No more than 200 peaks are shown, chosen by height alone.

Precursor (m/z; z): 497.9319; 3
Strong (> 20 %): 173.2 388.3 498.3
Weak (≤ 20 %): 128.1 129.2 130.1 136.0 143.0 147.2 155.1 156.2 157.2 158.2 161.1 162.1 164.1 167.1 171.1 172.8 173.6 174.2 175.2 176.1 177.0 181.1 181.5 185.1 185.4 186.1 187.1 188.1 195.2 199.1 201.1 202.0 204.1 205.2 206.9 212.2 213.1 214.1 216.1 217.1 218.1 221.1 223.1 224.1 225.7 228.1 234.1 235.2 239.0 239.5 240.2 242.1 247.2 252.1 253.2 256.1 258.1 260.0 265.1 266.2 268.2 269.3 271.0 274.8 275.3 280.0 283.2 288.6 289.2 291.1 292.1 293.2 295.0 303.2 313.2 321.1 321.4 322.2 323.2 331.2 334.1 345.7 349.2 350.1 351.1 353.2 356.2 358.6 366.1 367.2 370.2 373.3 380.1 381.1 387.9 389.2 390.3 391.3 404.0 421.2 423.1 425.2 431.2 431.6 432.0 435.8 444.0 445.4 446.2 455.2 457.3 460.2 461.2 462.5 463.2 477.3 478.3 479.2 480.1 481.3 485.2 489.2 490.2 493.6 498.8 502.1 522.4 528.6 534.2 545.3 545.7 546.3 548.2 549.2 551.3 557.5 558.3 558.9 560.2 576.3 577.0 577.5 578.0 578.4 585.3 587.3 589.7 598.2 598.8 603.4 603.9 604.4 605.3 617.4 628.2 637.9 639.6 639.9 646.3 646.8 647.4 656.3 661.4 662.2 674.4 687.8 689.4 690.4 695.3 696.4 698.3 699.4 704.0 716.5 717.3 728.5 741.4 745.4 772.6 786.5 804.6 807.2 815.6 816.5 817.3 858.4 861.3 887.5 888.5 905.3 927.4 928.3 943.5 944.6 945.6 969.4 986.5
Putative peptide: TVPGGHQVINTPSGK, confident
Formula: C64H106N20O21 | Calculated mass: 1490.7841 Da | Mass error: -6.9 ppm | Share of listed intensity explained: 24% | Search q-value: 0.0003 | Protein's organism: Prymnesium parvum | Residues the ladder does not order: T1-V2, P3-H6, Q7-N10
Identified fragments: 129.2 y1-H2O | 147.2 y1 | 173.2 a2 | 201.1 b2 | 204.1 y2 | 291.1 y3 | 388.3 y4 | 489.2 y5 | 490.2 y5 isotope | 549.2 b6 | 646.8 y13++ | 943.5 y9

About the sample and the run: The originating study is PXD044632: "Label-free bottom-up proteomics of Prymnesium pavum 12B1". Taxonomy: Prymnesium parvum. Sample conditions: strain: 12B1; material: lyophilized cell pellet; extract: tryptic peptides (urea/SDS lysate). Protein cleavage by trypsin. Run on Orbitrap Fusion, fragmented with HCD. Low-resolution MS/MS; allow 0.5 m/z on fragment masses.